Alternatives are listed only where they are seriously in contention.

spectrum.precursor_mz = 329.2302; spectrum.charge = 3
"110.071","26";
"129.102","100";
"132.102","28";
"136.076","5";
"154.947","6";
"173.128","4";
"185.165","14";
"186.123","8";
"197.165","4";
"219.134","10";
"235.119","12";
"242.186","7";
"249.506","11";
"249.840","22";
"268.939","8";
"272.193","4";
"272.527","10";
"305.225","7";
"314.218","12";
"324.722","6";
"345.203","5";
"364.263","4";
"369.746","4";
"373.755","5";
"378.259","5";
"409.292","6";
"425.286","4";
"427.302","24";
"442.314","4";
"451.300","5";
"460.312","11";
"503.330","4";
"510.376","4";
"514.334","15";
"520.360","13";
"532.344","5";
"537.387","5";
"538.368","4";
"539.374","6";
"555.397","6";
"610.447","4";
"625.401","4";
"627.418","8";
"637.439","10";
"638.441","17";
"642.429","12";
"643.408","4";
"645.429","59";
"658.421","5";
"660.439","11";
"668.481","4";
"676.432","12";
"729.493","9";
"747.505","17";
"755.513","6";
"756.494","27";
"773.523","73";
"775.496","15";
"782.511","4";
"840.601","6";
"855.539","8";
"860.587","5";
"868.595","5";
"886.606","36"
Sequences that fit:
* VLKGKKLSL (prob. 90%)
* KKLVGTKVL (prob. 5%)
Another sequence also explains some of the peaks.
Elemental formula: C46H88N12O11 | Calculated monoisotopic mass: 984.6696 Da | Bonds covered: 6 of 8 | Order not fixed by the main ion series: G4-K5, K6-L7
Peak identities for the leading candidate:
  773.523 y7
  645.429 y6
  886.606 y8
  132.102 y1
  756.494 y7-NH3
  427.302 int LKGK
  185.165 a2
  314.218 int KGK
  460.312 y4
  219.134 y2
  637.439 b6-NH3
  627.418 y6-H2O
  755.513 y7-H2O
  868.595 y8-H2O
  378.259 y7-H2O++
  442.314 int KGKK

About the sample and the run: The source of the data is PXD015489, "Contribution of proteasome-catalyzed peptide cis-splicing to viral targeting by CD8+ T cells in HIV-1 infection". The sample was taken from Homo sapiens. Conditions of this sample: strain: C8166; material: T cell line cells; treatment: uninfected; extract: HLA class I-bound peptides (W6/32 immunoprecipitation). No protease digestion was performed before the peptides were measured. Instrument = Orbitrap Fusion Lumos.